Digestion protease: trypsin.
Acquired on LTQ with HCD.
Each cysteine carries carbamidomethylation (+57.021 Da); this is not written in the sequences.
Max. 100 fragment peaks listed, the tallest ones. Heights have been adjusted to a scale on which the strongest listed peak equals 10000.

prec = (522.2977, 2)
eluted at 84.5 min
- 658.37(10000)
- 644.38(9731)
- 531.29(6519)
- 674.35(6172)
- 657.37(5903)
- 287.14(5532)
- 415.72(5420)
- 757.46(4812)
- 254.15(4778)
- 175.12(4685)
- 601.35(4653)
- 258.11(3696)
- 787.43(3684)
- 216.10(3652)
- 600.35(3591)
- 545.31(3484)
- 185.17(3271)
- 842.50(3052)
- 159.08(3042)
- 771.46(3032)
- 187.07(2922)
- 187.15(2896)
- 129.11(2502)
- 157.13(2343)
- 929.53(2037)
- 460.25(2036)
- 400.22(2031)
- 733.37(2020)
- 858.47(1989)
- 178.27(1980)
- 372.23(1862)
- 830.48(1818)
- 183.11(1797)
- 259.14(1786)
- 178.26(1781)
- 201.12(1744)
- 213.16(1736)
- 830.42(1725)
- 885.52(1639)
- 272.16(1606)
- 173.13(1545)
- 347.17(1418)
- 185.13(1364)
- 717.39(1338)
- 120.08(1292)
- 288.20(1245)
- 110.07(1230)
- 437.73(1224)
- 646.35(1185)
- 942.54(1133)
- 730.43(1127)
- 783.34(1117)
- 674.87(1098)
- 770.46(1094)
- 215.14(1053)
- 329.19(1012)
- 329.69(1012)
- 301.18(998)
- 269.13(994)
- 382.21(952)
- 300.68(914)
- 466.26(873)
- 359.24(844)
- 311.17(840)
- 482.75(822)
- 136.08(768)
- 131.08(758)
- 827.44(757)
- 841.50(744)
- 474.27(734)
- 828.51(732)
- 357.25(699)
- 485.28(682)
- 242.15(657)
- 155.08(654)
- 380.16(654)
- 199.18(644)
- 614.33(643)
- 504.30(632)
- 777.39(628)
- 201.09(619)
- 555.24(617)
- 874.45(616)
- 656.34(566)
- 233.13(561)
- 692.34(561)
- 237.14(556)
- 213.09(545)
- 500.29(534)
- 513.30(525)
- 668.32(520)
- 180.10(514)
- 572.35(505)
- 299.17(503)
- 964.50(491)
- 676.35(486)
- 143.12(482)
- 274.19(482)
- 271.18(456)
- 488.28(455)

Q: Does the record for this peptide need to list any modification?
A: No, there is none to report.

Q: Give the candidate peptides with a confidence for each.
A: TGGAIIAIGDR
Certainty: very high, 99%

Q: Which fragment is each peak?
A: 644.38 (y6); 531.29 (y5); 287.14 (b4); 757.46 (y7); 175.12 (y1); 216.10 (b3); 159.08 (b2); 460.25 (y4); 400.22 (b5); 372.23 (a5); 259.14 (a4); 885.52 (y9); 347.17 (y3); 942.54 (y10); 269.13 (b4-H2O); 382.21 (b5-H2O); 131.08 (a2); 242.15 (internal-GAI); 299.17 (internal-GGAI)
Likely interfering peptide: LSALGPGGLTR, charge 2, m/z 521.31; its peaks: 201.12 (b2); 272.16 (b3); 600.35 (y6); 657.37 (y7); 770.46 (y8)